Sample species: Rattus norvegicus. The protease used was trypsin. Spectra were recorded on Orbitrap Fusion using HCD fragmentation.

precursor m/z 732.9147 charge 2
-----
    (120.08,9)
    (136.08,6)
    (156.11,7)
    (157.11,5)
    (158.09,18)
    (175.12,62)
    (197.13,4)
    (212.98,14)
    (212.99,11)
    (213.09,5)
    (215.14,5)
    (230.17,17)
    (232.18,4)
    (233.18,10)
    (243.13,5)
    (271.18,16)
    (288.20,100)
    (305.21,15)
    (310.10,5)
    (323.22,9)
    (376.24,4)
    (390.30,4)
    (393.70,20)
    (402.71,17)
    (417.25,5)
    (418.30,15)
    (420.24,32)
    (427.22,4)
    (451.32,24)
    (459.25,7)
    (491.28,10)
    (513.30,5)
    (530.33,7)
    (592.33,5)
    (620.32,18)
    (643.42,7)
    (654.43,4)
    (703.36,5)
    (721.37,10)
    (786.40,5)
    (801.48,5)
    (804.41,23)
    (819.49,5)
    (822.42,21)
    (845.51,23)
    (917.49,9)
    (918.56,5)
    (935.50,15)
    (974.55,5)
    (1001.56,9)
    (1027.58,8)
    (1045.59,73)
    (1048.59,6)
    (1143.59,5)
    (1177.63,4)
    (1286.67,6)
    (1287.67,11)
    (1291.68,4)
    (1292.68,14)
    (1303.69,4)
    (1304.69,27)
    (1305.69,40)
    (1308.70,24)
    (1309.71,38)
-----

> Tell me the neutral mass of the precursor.
The neutral mass is 1463.815 Da, from (m/z − 1.00728) × 2.

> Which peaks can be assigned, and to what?
y1 +R: 175.12
y2 +L: 288.20
y3 +E: 417.25
y4 +L: 530.33
y5 +L: 643.42
y7 +TT: 845.51
y8 +E: 974.55
y9 +A: 1045.59
b1 +(+304.21)-D: 420.24
b2 +A: 491.28
b3 +E: 620.32
b4 +T: 721.37
b5 +T: 822.42
b6 +L: 935.50
b7 +L: 1048.59
b8 +E: 1177.63
y1-H2O: 157.11
y1-NH3: 158.09
y2-NH3: 271.18
y4-NH3: 513.30
y9-H2O: 1027.58
b4-H2O: 703.36
b5-H2O: 804.41
b6-H2O: 917.49
a3: 592.33
internal TL-H2O: 197.13
internal TL: 215.14
internal LE: 243.13
cleaved tag: 305.21

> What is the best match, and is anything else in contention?
(+304.21)-DAETTLLELR
Posterior probability: 0.99

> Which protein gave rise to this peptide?
Keratin, type I cytoskeletal 18 (Krt18, Q5BJY9), residues 284 to 293.

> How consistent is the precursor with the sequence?
Since the calculated m/z is 732.9151, the error works out to -0.5 ppm.

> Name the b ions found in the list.
b1, b2, b3, b4, b5, b6, b7 and b8.

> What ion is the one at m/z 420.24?
You are looking at b1 at m/z 420.24, which corresponds to the first residue (D), charge 1+.